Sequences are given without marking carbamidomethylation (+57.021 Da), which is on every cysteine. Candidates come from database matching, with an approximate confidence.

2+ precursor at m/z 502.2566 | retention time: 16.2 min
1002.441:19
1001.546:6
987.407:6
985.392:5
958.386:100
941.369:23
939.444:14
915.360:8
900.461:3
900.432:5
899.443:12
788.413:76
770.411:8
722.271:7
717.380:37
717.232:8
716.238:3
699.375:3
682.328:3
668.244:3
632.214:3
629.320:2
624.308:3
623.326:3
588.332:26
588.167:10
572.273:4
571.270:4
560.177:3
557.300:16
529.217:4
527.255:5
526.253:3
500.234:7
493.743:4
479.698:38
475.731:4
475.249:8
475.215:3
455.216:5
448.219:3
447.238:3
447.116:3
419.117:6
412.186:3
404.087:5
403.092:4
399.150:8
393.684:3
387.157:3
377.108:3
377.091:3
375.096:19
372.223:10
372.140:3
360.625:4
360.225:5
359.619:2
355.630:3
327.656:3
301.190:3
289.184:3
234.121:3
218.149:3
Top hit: SQAEIDAAAK, 0.99
Calculated mass: 1002.4982 Da | Matched intensity: 32% | Bond coverage: 7 of 9 | Protein match: Indole-3-glycerol phosphate synthase (trpC, B8GWP9) | Taxon: Caulobacter vibrioides | Measured neutral mass: 1002.499 Da | Residues the ladder does not order: S1-Q2, A9-K10
Peak assignments: 788.413 y8; 717.380 y7; 588.332 y6; 899.443 y9-NH3; 399.150 b4-NH3; 475.249 y5; 770.411 y8-H2O; 360.225 y4; 493.743 precursor-NH3(2+); 289.184 y3; 699.375 y7-H2O; 218.149 y2

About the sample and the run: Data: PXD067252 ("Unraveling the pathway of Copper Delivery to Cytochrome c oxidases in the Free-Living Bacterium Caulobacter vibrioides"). This one is from Caulobacter vibrioides NA1000. Recorded for this sample: strain: NA1000; material: whole cells. Proteins were subjected to digestion with trypsin. Analysis was carried out on timsTOF Pro.